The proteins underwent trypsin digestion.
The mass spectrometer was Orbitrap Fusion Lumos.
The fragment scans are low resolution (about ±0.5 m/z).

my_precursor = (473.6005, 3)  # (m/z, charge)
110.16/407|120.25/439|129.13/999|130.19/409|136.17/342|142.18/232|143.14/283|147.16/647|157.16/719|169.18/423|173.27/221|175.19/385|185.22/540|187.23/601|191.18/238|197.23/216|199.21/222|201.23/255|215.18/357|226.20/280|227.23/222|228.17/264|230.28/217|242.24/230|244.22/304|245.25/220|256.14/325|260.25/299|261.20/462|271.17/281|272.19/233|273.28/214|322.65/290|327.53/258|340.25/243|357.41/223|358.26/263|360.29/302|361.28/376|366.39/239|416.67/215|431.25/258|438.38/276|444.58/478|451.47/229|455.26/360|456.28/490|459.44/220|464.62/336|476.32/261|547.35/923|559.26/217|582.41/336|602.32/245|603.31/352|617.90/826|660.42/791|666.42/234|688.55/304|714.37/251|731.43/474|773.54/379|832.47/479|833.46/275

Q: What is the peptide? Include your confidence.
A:
  SPAFDKLIADTLK 0.99

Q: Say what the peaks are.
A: F immonium at 120.25, y1-H2O at 129.13, y1 at 147.16, a2 at 157.16, b2 at 185.22, a3 at 228.17, y2-H2O at 242.24, b3 at 256.14, y2 at 260.25, y3 at 361.28, y8^2 at 451.47, y4 at 476.32, y5 at 547.35, y10^2 at 582.41, y11^2 at 617.90, y6 at 660.42, y12^2 at 666.42, y7 at 773.54

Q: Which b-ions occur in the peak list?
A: b2 and b3.

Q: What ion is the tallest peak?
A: m/z: 129.13 | Ion: y1-H2O | Description: the last residue (K), charge 1+ after loss of water

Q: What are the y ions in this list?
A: y1, y2, y3, y4, y5, y6, y7, y8, y10, y11 and y12.

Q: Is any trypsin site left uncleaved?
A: Yes, 1; the enzyme did not cut after K6.